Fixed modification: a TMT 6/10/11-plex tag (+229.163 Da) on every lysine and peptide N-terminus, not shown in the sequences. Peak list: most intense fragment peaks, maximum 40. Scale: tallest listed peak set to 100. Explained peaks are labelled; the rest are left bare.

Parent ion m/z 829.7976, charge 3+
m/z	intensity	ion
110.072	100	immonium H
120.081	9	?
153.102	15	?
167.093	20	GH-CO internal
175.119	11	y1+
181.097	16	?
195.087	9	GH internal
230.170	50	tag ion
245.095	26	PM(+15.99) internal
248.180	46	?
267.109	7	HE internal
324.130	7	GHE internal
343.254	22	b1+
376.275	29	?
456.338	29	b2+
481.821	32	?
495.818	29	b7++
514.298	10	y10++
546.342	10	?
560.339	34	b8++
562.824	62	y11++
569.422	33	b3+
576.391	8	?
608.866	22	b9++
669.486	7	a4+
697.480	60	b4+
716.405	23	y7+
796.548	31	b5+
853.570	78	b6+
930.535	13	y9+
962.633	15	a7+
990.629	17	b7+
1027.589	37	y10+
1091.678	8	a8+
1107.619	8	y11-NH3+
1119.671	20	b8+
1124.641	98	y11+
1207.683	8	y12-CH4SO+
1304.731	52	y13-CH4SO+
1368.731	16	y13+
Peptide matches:
#1 LLIQVGHEPM(+15.99)PPTIGTNVLGR (very high)
Modified residues: oxidation on M10
Molecular formula: C108[13C]4H188N29[15N]O31S
Calculated monoisotopic mass: 2486.3882 Da
Precursor error: -6.9 ppm
Bond coverage: 14 of 20
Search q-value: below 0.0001
Species: Equus caballus
Observed mass: 2486.371 Da
Residues whose order the peaks leave open: T13-I14, G15-G20

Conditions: Sample: Equus caballus. enzyme=trypsin. Instrument | Q Exactive HF.